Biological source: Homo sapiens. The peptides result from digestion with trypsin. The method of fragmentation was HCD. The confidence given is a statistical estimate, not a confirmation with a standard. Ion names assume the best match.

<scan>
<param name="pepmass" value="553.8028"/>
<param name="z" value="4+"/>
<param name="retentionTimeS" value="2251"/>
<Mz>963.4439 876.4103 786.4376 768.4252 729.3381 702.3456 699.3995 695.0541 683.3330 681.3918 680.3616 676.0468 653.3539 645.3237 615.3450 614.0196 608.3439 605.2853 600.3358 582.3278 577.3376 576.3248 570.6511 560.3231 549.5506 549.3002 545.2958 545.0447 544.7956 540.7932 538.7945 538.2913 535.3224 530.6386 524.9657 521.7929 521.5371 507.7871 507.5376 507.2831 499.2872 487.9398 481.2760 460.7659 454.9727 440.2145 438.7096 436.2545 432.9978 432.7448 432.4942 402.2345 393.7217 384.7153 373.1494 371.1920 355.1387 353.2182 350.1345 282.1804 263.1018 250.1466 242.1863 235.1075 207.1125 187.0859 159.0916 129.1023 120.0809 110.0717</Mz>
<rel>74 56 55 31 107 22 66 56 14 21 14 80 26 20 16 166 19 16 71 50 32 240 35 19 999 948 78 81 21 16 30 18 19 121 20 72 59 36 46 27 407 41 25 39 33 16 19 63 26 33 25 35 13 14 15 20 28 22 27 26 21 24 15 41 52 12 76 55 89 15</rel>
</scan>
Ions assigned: 560.32 (y8++); 653.35 (y10++ +GE); 487.94 (y11+++ +R); 530.64 (y12+++ +K); 576.32 (y13+++ +H); 614.02 (y14+++ +L); 460.77 (y14++++); 676.05 (y15+++ +W); 507.28 (y15++++); 695.05 (y16+++ +G); 373.15 (b3 +EGW); 355.14 (b3-H2O); 605.29 (b5-H2O); 549.30 (precursor-H2O++++); 549.55 (precursor-NH3++++); 242.19 (internal-IK); 350.13 (internal-GEY); 110.07 (Imm-H); 159.09 (Imm-W); 507.54 (y15++++ M+1); 507.79 (y15++++ M+2)
Best match: EGWLHKRGEYIKTWRPR
ID confidence: 99%
Modified residues: none | Formula: C102H154N32O24 | Monoisotopic mass: 2211.1814 Da | Mass error: +0.3 ppm | Bonds covered: 8 of 16 | Neutral mass: 2211.182 Da | Residues whose order the peaks leave open: G8-E9, Y10-R17